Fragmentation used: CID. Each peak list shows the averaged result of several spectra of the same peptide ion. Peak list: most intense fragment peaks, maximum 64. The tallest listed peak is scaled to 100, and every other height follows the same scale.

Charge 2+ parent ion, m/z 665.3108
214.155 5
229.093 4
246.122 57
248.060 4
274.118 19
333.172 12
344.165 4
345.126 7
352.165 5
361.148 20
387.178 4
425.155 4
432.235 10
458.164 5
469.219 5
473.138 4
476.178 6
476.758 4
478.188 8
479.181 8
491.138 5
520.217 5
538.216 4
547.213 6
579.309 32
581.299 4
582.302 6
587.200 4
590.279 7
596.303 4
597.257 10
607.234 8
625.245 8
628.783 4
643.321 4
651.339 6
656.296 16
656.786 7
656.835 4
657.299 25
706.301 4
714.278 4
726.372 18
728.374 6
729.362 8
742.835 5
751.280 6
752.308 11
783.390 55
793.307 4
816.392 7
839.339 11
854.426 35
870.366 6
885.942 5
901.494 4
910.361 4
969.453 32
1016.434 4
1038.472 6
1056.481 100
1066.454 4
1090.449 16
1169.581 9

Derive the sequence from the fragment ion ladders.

The neutral mass is 1328.607 Da for the 2+ precursor at m/z 665.3108.

y series, C-terminal end first, starting from the mass of water plus a proton (19.018):
y? 333.172: +314.154 = tentatively Q + W, order unknown
y? 432.235: +99.063 = V
y? 579.309: +147.074 = F
y? 726.372: +147.063 = F
y? 783.390: +57.018 = G
y? 854.426: +71.036 = A
y? 969.453: +115.027 = D
y? 1056.481: +87.028 = S
y? 1169.581: +113.100 = L/I
Between the last y ion and the whole peptide (MH+): 160.03 = tentatively C + G, order unknown

b ladder (N-terminus first), start = proton (1.007):
b2 274.118: +273.111 = tentatively S + W, order unknown
b3 361.148: +87.030 = S
b4 476.178: +115.030 = D
b5 547.213: +71.035 = A

Sequence with mass gaps: [gap 160.03]LSDAGFFV[gap 314.154]. Each L may be isoleucine.

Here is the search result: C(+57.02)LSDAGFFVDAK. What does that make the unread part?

160.03 Da is C(+57.02), whose residues add up to 160.031.
314.154 Da is DAK, whose residues add up to 314.159.
Calculated mass 1328.607 Da; observed 1328.607 Da.

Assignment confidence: 99%
Fragment assignments:
* 246.122 = a2
* 274.118 = b2
* 333.172 = y3
* 352.165 = GFF internal
* 361.148 = b3
* 387.178 = LSDA internal
* 432.235 = y4
* 458.164 = b4-H2O
* 476.178 = b4
* 547.213 = b5
* 579.309 = y5
* 656.296 = prec-H2O(2+)
* 656.786 = prec-NH3(2+)
* 726.372 = y6
* 783.390 = y7
* 854.426 = y8
* 969.453 = y9
* 1038.472 = y10-H2O
* 1056.481 = y10
* 1169.581 = y11